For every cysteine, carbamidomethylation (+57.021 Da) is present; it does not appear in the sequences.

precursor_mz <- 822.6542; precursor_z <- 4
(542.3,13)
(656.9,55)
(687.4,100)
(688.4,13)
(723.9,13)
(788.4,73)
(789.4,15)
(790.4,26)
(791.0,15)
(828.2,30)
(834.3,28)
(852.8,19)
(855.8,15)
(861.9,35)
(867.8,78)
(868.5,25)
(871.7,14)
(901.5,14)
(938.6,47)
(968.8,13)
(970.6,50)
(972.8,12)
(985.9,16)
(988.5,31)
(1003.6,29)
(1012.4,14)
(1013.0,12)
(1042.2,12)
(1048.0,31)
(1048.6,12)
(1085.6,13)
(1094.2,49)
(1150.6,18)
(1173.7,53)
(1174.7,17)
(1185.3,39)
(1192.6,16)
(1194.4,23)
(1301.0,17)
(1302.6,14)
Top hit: AGVETTTPSKQSN[Deamidated]NKYAASSYLSLTPEQWK
Posterior probability: 0.45
Runners-up: AGVETTTPSKQ[Deamidated]SNNKYAASSYLSLTPEQWK, probability 0.15; AGVETTTPSKQSNN[Deamidated]KYAASSYLSLTPEQWK, probability 0.15
The site of the modification is ambiguous.
Neutral mass: 3286.588 Da
Matched peaks, assuming the first:
(542.3,13) "?"
(656.9,55) "?"
(687.4,100) "y5"
(688.4,13) "y5 iso1"
(723.9,13) "?"
(788.4,73) "y6"
(789.4,15) "y6 iso1"
(790.4,26) "?"
(791.0,15) "?"
(828.2,30) "?"
(834.3,28) "b24+++"
(852.8,19) "?"
(855.8,15) "?"
(861.9,35) "?"
(867.8,78) "b25+++"
(868.5,25) "?"
(871.7,14) "?"
(901.5,14) "y7"
(938.6,47) "?"
(968.8,13) "b19++"
(970.6,50) "?"
(972.8,12) "?"
(985.9,16) "?"
(988.5,31) "y8"
(1003.6,29) "b20-H2O++"
(1012.4,14) "b20++"
(1013.0,12) "?"
(1042.2,12) "?"
(1048.0,31) "?"
(1048.6,12) "?"
(1085.6,13) "?"
(1094.2,49) "b21++"
(1150.6,18) "b22++"
(1173.7,53) "?"
(1174.7,17) "?"
(1185.3,39) "b23-H2O++"
(1192.6,16) "?"
(1194.4,23) "b23++"
(1301.0,17) "b25++"
(1302.6,14) "b13"

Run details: The biological source of the sample is Homo sapiens. Proteolysis: trypsin. Spectra were acquired by CID fragmentation; the instrument was LTQ Orbitrap Velos. Fragment masses are of low resolution, good to about 0.5 m/z.